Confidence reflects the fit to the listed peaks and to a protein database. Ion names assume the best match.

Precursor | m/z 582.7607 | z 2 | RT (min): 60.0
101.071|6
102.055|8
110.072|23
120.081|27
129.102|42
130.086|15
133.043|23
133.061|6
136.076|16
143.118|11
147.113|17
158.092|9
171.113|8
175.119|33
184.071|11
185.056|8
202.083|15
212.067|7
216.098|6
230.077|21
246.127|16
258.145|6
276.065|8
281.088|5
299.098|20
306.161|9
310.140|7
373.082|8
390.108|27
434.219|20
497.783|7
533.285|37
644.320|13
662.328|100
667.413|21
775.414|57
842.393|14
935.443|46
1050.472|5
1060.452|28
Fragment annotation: y5+ at 662.328, y6+ at 775.414, y7+ at 935.443, y4+ at 533.285, y1+ at 175.119, b3+ at 390.108, C(cam) immonium at 133.043, b2+ at 230.077, y3+ at 434.219, a2+ at 202.083, y5-H2O+ at 644.320, y2+ at 306.161, y1-NH3+ at 158.092, internal DC[+57.0215] at 276.065, E immonium at 102.055, b3-NH3+ at 373.082, b2-H2O+ at 212.067, Q immonium at 101.071, y8+ at 1050.472
Best match: NDC[+57.0215]IEVQMR (confidence 0.99)
Mods: carbamidomethylation on C3
Molecular formula: C45H77N15O17S2
Theoretical neutral mass: 1163.5063 Da
Intensity explained: 59%
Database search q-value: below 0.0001
Protein match: ATP-binding cassette sub-family G member 3 (Abcg3, Q99P81)
Residues: 410-418
Measured neutral mass: 1163.507 Da
Order taken from the database: none

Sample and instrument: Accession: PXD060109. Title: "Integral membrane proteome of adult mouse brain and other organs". Species sampled: Mus musculus. The digestion used trypsin.